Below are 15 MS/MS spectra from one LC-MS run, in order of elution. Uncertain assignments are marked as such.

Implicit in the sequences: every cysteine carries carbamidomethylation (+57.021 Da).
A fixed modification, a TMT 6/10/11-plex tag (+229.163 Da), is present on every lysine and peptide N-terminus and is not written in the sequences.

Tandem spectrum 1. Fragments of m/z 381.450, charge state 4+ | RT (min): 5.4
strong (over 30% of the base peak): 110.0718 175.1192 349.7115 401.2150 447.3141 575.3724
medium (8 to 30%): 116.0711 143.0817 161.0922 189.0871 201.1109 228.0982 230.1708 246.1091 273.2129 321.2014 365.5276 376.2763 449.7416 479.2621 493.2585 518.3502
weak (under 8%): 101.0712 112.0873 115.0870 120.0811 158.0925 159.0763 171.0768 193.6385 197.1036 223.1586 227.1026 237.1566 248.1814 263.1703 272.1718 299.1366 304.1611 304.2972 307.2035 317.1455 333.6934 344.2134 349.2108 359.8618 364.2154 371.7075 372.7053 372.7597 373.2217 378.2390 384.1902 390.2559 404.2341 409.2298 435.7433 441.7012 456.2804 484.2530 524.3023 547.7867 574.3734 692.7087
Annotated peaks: y1 +R (175.1192), y2 +E (304.1611), y3 +P (401.2150), y3++ (201.1109), y7++ (441.7012), b1++ +R (193.6385), b2++ +S (237.1566), b4++ +PA (321.2014), b6++ +PC (449.7416), b7++ +S (493.2585), y1-NH3 (158.0925), y3-NH3 (384.1902), b2-NH3 (456.2804), b7-H2O++ (484.2530), immonium H (110.0718), immonium R-NH3 (112.0873), whole tag (230.1708)
Leading candidate: RSPAPCSHPER (99%)
Mods: only the fixed ones | Formula: C60[13C]4H104N21[15N]O19S | Calculated mass: 1521.7673 Da | Matched intensity: 31% | Residues the ladder does not order: P3-A4, P5-C6

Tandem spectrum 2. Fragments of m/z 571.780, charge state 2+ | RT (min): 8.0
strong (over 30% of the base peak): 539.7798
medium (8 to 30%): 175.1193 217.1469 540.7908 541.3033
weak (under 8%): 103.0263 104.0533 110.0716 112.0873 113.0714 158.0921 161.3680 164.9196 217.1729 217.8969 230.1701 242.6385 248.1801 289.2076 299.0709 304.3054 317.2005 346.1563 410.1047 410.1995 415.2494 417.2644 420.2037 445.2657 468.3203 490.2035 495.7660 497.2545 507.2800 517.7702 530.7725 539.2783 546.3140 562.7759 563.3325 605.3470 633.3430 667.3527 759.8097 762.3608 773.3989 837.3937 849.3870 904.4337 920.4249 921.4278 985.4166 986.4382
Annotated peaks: y1 +R (175.1193), b1 +S (317.2005), b2 +Q (445.2657), b3 +T (546.3140), b4 +S (633.3430), b6 +M(+15.99)G (837.3937), y1-NH3 (158.0921), y3-NH3 (346.1563), b5-H2O (762.3608), b6-CH4SO (773.3989), a1 (289.2076), a2 (417.2644), a4 (605.3470), prec-CH4SO++ (539.7798), prec-H2O++ (562.7759), immonium M (104.0533), immonium R-NH3 (112.0873), whole tag (230.1701)
Leading candidate: SQTSM(+15.99)GMR (90%)
Mods: oxidation on M5 | Formula: C41[13C]4H80N13[15N]O16S2 | Calculated mass: 1141.5423 Da | Matched intensity: 58% | Residues the ladder does not order: M5-G6

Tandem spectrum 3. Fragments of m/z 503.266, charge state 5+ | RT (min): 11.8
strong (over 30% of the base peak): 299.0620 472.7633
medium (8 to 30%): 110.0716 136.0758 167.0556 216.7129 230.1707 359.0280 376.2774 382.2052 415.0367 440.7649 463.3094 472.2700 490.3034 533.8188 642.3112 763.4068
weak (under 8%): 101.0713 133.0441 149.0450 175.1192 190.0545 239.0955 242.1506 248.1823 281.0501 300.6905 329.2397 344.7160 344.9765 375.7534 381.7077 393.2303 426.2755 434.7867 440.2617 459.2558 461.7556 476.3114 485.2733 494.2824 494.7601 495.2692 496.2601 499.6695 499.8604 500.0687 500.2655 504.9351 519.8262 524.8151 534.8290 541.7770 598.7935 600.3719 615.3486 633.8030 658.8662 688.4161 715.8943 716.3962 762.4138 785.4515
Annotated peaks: y1 +K (376.2774), y2 +S (463.3094), y3 +H (600.3719), y3++ (300.6905), y5 +GQ (785.4515), y5++ (393.2303), y6++ +H (461.7556), y7++ +C (541.7770), y8++ +N (598.7935), y9++ +S (642.3112), b2++ +KY (375.7534), b3++ +T (426.2755), b4++ +Q (490.3034), b5++ +S (533.8188), b6++ +Y (615.3486), b7++ +S (658.8662), b8++ +N (715.8943), y9-NH3++ (633.8030), b5-H2O++ (524.8151), prec-H2O^5 (499.6695), prec-NH3^5 (499.8604), immonium Q (101.0713), immonium H (110.0716), immonium C(cam) (133.0441), immonium Y (136.0758), whole tag (230.1707), b8++ isotope (716.3962)
Leading candidate: KYTQSYSNCHGQHSK (99%)
Mods: only the fixed ones | Formula: C100[13C]12H173N28[15N]3O32S | Calculated mass: 2511.2897 Da | Matched intensity: 36% | Residues the ladder does not order: K1-Y2, G11-Q12

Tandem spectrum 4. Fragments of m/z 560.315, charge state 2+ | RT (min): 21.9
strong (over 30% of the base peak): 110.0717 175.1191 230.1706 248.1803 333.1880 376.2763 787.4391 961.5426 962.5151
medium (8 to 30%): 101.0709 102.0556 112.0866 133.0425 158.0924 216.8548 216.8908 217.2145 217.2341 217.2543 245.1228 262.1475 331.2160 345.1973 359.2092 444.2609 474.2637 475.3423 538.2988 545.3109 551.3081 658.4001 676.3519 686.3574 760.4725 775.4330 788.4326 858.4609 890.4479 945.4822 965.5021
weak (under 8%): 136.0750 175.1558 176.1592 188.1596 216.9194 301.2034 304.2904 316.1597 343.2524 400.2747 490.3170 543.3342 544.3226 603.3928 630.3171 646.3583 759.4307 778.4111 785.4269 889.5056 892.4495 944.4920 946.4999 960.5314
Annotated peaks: y1 +R (175.1191), y2 +S (262.1475), y3 +A (333.1880), y6 +TLE (676.3519), y7 +V (775.4330), b1 +D (345.1973), b2 +V (444.2609), b3 +T (545.3109), b4 +L (658.4001), b5 +E (787.4391), b6 +A (858.4609), y1-NH3 (158.0924), y2-NH3 (245.1228), y3-NH3 (316.1597), prec-H2O++ (551.3081), immonium E (102.0556), immonium R-NH3 (112.0866), whole tag (230.1706)
Leading candidate: DVTLEASR (99%)
Mods: only the fixed ones | Formula: C44[13C]4H83N12[15N]O17 | Calculated mass: 1118.6134 Da | Matched intensity: 43% | Residues the ladder does not order: none

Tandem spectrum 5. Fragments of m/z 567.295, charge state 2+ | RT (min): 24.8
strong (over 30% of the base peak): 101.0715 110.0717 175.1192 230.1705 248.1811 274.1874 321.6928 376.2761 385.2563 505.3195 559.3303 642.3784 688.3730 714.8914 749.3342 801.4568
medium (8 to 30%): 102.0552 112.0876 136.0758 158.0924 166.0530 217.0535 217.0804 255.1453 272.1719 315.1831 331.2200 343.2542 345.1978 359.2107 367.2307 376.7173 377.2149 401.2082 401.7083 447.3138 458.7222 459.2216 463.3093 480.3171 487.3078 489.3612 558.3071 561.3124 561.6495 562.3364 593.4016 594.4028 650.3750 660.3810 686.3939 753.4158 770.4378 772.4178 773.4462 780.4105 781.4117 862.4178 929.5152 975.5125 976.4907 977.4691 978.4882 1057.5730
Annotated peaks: y1 +R (175.1192), y2 +P (272.1719), y3 +L (385.2563), b1 +D (345.1978), b5 (749.3342), b6 +L (862.4178), y1-NH3 (158.0924), y2-NH3 (255.1453), immonium R-NH3 (112.0876), whole tag (230.1705)
Leading candidate: DTMGDLPR (98%)
Mods: only the fixed ones | Formula: C44[13C]4H81N12[15N]O16S | Calculated mass: 1132.5749 Da | Matched intensity: 22% | Residues the ladder does not order: T2-D5

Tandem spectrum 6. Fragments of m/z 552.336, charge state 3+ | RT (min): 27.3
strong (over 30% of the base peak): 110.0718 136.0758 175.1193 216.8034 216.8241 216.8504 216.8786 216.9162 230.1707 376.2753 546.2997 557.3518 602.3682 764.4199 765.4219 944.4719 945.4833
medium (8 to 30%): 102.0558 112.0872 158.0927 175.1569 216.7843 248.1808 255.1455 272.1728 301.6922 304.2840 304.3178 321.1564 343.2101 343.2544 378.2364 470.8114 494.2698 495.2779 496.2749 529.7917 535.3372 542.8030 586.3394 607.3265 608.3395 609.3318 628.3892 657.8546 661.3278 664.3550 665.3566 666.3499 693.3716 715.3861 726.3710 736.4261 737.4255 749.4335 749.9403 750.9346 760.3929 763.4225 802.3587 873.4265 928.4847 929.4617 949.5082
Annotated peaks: y1 +R (175.1193), y2 +P (272.1728), y6++ (470.8114), y7++ +E (535.3372), b1 +I (343.2544), b3 +NE (586.3394), b4 +E (715.3861), y1-NH3 (158.0927), y2-NH3 (255.1455), immonium E (102.0558), immonium R-NH3 (112.0872), whole tag (230.1707)
Leading candidate: INEETPLKPR (90%)
Mods: only the fixed ones | Formula: C68[13C]8H129N17[15N]2O21 | Calculated mass: 1653.9820 Da | Matched intensity: 22% | Residues the ladder does not order: N2-E3, T5-K8

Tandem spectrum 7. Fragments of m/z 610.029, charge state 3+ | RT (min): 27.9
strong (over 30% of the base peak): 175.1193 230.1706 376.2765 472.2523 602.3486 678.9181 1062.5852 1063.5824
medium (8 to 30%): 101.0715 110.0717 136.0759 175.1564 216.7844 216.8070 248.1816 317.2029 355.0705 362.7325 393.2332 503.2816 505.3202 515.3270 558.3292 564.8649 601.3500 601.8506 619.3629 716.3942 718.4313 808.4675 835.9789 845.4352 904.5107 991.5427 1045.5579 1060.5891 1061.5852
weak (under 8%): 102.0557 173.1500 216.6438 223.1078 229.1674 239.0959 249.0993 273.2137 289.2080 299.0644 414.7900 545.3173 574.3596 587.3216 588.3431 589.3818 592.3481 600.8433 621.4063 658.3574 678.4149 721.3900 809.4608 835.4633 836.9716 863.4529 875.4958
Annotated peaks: y1 +R (175.1193), y4 +PAE (472.2523), b3++ +KIQ (414.7900), b6++ +GGS (515.3270), b7++ +V (564.8649), b8++ +L (621.4063), b9++ +D (678.9181), immonium Q (101.0715), immonium E (102.0557), whole tag (230.1706)
Leading candidate: KIQGGSVLDPAER (98%)
Mods: only the fixed ones | Formula: C74[13C]8H140N20[15N]2O24 | Calculated mass: 1827.0620 Da | Matched intensity: 33% | Residues the ladder does not order: K1-Q3, G4-S6, P10-E12

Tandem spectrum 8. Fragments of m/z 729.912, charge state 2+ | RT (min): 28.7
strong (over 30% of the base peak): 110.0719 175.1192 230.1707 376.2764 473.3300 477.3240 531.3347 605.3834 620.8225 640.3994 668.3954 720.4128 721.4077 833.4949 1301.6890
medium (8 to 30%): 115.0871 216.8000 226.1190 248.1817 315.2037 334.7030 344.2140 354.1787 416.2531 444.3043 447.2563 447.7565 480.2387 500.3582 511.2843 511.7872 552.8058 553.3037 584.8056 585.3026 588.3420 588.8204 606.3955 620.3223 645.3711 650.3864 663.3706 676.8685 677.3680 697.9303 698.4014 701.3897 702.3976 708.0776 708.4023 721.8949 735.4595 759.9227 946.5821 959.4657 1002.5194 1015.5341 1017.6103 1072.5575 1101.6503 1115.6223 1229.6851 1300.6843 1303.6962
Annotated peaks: y1 +R (175.1192), y4 +LLV (500.3582), y5++ +E (315.2037), y10 (1115.6223), b1 +N (344.2140), b5 (701.3897), b7 +EE (959.4657), b8 +L (1072.5575), prec-NH3++ (721.4077), whole tag (230.1707)
Leading candidate: NSAAQEELLVR (90%)
Mods: only the fixed ones | Formula: C59[13C]4H108N17[15N]O21 | Calculated mass: 1457.8041 Da | Matched intensity: 19% | Residues the ladder does not order: S2-Q5, L9-V10
Probably co-isolated: TLSHPQQM(+15.99)ALLDQTK [z=3] - y1 (376.2764), b2 (444.3043), y2 (477.3240), b3 (531.3347), y3 (605.3834), b4 (668.3954), y4 (720.4128), y5 (833.4949), y6 (946.5821)

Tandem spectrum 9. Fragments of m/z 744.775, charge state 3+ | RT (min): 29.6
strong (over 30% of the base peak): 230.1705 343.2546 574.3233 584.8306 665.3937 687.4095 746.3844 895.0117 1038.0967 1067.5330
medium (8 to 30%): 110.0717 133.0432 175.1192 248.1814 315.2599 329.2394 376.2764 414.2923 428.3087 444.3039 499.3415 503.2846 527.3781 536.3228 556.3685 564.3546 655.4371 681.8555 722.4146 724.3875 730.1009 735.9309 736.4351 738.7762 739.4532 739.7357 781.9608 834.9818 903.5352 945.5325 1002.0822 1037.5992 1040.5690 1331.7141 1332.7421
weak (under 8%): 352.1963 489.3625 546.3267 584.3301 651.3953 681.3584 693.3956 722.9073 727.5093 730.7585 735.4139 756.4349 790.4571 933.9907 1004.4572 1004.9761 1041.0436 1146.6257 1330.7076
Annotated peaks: y1 +K (376.2764), y3 +TS (564.3546), y4 +E (693.3956), y6 +PL (903.5352), y10++ (781.9608), y12++ +PE (895.0117), y13++ +T (945.5325), b1 +L (343.2546), b2 +T (444.3039), b8++ (665.3937), b11++ +PLE (834.9818), a1 (315.2599), prec-H2O+++ (738.7762), internal SKPL (655.4371), whole tag (230.1705)
Leading candidate: LTPESQSKPLETSK (99%)
Mods: only the fixed ones | Formula: C90[13C]12H173N20[15N]3O31 | Calculated mass: 2231.2981 Da | Matched intensity: 32% | Residues the ladder does not order: P3-E4, S5-K8, P9-L10, T12-S13

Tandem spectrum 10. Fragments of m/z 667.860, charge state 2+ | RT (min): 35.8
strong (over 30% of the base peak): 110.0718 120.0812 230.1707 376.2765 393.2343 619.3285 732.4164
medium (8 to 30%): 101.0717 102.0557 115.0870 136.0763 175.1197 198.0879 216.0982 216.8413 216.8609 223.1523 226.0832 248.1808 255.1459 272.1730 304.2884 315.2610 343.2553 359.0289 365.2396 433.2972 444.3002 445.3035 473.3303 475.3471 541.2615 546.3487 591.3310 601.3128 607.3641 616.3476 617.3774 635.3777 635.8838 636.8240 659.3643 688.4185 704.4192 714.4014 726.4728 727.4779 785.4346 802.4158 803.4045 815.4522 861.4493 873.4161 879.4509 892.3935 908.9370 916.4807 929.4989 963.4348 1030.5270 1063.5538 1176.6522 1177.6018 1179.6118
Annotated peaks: y1 +R (175.1197), y2 +P (272.1730), b3 +QNE (601.3128), b4 +I (714.4014), b5 +A (785.4346), b6 +M (916.4807), b7 +F (1063.5538), y2-NH3 (255.1459), immonium Q (101.0717), immonium E (102.0557), immonium F (120.0812), whole tag (230.1707)
Leading candidate: QNEIAMFPR (90%)
Mods: only the fixed ones | Formula: C56[13C]4H96N15[15N]O16S | Calculated mass: 1333.7015 Da | Matched intensity: 23% | Residues the ladder does not order: Q1-E3

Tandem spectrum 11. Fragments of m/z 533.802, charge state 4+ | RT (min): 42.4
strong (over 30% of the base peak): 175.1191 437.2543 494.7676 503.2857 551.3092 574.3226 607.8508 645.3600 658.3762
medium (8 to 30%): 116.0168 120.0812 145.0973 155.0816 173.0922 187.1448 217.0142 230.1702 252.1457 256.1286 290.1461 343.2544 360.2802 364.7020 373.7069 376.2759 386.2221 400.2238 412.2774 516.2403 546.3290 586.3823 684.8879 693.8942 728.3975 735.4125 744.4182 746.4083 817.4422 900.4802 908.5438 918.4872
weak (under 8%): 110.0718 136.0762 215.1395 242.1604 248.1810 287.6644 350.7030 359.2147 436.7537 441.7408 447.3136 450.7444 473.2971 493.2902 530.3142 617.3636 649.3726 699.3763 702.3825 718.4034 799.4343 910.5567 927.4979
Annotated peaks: y1 +R (175.1191), y2 +D (290.1461), y4 +PE (516.2403), y5++ +K (437.2543), y6++ +D (494.7676), y7++ +L (551.3092), y8++ +I (607.8508), y9++ +T (658.3762), y10++ +A (693.8942), y11++ +T (744.4182), b1 +L (343.2544), b2 +C (503.2857), b3 +A (574.3226), b4 +A (645.3600), b5 +T (746.4083), b6 +A (817.4422), b7 +T (918.4872), y9-H2O++ (649.3726), y10-H2O++ (684.8879), y11-H2O++ (735.4125), b5-H2O (728.3975), b6-H2O (799.4343), b7-H2O (900.4802), a3 (546.3290), a4 (617.3636), internal AT-CO (145.0973), internal AT-H2O (155.0816), internal AT (173.0922), internal TI-CO (187.1448), internal TI (215.1395), whole tag (230.1702)
Leading candidate: LCAATATILDKPEDR (99%)
Mods: only the fixed ones | Formula: C86[13C]8H160N22[15N]2O29S | Calculated mass: 2131.1713 Da | Matched intensity: 76% | Residues the ladder does not order: P12-E13

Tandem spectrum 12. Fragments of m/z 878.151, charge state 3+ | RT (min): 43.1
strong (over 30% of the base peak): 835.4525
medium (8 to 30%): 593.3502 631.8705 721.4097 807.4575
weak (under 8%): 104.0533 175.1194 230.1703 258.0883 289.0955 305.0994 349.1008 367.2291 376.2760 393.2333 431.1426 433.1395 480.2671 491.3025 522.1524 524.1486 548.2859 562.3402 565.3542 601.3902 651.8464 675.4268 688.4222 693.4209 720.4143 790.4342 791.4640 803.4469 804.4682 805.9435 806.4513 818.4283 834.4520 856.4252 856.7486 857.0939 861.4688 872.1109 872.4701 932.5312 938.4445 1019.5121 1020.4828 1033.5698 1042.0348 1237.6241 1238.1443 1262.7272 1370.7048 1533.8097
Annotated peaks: y1 +R (175.1194), y8 (1262.7272), y8++ (631.8705), b6 (932.5312), b9 +WHD (1370.7048), y4-H2O (548.2859), prec-NH3+++ (872.4701), whole tag (230.1703)
Leading candidate: LVQAQYWHDPIKEEVYR (60%) or another sequence or form (40%)

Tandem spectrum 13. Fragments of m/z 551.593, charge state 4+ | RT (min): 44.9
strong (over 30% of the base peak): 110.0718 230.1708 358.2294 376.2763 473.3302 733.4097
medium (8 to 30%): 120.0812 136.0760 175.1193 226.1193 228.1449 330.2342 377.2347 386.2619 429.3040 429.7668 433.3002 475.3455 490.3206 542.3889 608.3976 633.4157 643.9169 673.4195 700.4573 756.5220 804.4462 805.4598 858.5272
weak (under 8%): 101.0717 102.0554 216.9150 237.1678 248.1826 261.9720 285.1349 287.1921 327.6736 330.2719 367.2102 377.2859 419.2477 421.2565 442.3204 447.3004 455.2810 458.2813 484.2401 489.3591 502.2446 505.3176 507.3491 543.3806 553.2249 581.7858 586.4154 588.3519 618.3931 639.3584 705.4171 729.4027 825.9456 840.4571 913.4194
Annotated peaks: y1 +K (376.2763), y2 +V (475.3455), y4 +GT (633.4157), y6 +PQ (858.5272), y6++ (429.7668), y7++ +K (608.3976), y8++ +A (643.9169), y9++ +L (700.4573), b2 +FL (490.3206), b4 +QD (733.4097), b5 +A (804.4462), b8++ +LAK (673.4195), y6-NH3++ (421.2565), a4 (705.4171), internal LAK (542.3889), immonium Q (101.0717), immonium F (120.0812), whole tag (230.1708)
Leading candidate: FLQDALAKPQGTVK (99%)
Mods: only the fixed ones | Formula: C93[13C]12H174N21[15N]3O26 | Calculated mass: 2202.3345 Da | Matched intensity: 43% | Residues the ladder does not order: F1-L2, Q3-D4, P9-Q10, G11-T12

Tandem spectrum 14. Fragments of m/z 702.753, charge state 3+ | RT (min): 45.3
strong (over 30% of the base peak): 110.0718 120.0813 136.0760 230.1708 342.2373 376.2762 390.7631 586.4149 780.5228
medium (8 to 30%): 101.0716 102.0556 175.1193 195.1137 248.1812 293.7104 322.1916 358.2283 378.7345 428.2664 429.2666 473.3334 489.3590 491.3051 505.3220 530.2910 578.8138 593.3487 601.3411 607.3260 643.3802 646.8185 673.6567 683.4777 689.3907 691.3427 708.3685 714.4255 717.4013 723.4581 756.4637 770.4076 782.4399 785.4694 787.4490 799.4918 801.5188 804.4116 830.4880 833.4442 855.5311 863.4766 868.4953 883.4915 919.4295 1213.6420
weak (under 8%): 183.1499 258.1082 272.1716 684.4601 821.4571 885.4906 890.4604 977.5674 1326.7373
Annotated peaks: y1 +K (376.2762), y2 +I (489.3590), y3 +P (586.4149), y3++ (293.7104), y4++ +P (342.2373), y5 +P (780.5228), y5++ (390.7631), b2 +YH (530.2910), b3 +I (643.3802), b3++ (322.1916), b4 +L (756.4637), b4++ (378.7345), b5 +V (855.5311), b5++ (428.2664), b8++ +EGD (578.8138), b9 +G (1213.6420), b9++ (607.3260), b10 +I (1326.7373), internal PP (195.1137), immonium E (102.0556), immonium H (110.0718), immonium Y (136.0760), whole tag (230.1708)
Leading candidate: YHILVEGDGIPPPIK (99%)
Mods: only the fixed ones | Formula: C94[13C]8H162N20[15N]2O25 | Calculated mass: 2105.2291 Da | Matched intensity: 55% | Residues the ladder does not order: Y1-H2, E6-D8

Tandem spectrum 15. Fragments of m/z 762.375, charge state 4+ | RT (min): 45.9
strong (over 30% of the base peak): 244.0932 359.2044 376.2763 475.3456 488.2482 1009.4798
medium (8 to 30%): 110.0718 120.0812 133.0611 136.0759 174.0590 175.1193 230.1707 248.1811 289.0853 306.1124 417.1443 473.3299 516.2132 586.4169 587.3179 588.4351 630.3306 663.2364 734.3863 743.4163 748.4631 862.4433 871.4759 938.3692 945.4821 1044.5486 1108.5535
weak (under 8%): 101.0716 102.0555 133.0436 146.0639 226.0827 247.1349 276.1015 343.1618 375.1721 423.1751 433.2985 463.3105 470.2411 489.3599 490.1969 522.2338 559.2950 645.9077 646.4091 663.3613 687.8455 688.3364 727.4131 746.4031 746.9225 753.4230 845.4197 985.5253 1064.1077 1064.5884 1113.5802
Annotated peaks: y1 +K (376.2763), y2 +V (475.3456), y3 +L (588.4351), y4 +C (748.4631), b3 +AEE (559.2950), b4 +A (630.3306), b5 +L (743.4163), b6 +Q (871.4759), b7 +N (985.5253), b8 +Q (1113.5802), immonium Q (101.0716), immonium E (102.0555), immonium F (120.0812), immonium C(cam) (133.0436), immonium Y (136.0759), whole tag (230.1707)
Leading candidate: AEEALQNQNFTDYSVDDECLVK (90%)
Mods: only the fixed ones | Formula: C125[13C]8H206N30[15N]2O47S | Calculated mass: 3045.4643 Da | Matched intensity: 28% | Residues the ladder does not order: A1-E3, N9-E18

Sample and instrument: The sample was obtained from Rattus norvegicus. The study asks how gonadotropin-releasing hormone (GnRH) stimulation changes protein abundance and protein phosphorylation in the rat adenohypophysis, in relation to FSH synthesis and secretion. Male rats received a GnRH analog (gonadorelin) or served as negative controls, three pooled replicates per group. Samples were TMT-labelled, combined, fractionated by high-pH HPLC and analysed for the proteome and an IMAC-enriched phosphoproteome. Recorded for this sample: material: adenohypophysis; multiplexed conditions: negative control and GnRH (gonadorelin) treated. Proteolytic enzyme: trypsin. The spectra come from Q Exactive HF, and fragmentation was by HCD.